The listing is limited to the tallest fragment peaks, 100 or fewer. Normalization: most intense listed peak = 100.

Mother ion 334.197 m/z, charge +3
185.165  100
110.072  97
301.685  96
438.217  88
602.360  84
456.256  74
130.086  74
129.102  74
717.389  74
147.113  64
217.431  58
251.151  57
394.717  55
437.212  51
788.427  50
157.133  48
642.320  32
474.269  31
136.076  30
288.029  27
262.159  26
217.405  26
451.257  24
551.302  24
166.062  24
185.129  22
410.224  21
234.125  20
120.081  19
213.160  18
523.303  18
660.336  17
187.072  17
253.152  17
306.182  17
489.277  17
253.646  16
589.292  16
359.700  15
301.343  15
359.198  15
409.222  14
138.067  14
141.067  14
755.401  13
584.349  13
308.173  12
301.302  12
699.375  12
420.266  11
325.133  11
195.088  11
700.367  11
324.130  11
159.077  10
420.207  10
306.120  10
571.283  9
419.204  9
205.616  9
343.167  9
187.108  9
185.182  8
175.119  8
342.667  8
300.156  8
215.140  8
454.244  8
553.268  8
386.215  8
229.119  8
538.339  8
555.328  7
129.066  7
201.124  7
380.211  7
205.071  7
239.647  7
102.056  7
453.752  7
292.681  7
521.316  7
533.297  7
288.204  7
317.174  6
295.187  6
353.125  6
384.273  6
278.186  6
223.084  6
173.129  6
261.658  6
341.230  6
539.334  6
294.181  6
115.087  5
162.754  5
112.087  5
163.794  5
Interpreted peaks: 112.087 [imm(R-NH3)], 129.102 [y1-H2O], 130.086 [y1-NH3], 147.113 [y1], 185.165 [a2], 213.160 [b2], 292.681 [y5-H2O^2+], 300.156 [LAD internal], 301.685 [y5^2+], 341.230 [IRA internal], 359.198 [y6^2+], 394.717 [y7^2+], 451.257 [y8^2+], 456.256 [ADIR internal], 489.277 [y4], 584.349 [y5-H2O], 602.360 [y5], 699.375 [y6-H2O], 700.367 [y6-NH3], 717.389 [y6], 788.427 [y7]
Possible sequences:
* VLADIRADK | near certain, 99%
PTMs: none; Monoisotopic mass: 999.5713 Da; Intensity explained: 41%; Backbone bonds with an ion: 6 of 8; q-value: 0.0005; From protein: Extended synaptotagmin-2 (Esyt2, Q3TZZ7); Location: 442-450; Species: Mus musculus; Neutral mass: 999.569 Da; Stretches of unproven order: R6-D8

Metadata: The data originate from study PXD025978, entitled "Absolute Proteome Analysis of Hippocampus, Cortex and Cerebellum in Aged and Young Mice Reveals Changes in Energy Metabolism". The sample material stems from Mus musculus. The sample: strain: C57BL/10J; extract: SDS lysate, MED FASP LysC and trypsin digest. Cleaved with trypsin. Acquisition details: instrument Q Exactive HF, fragmentation HCD.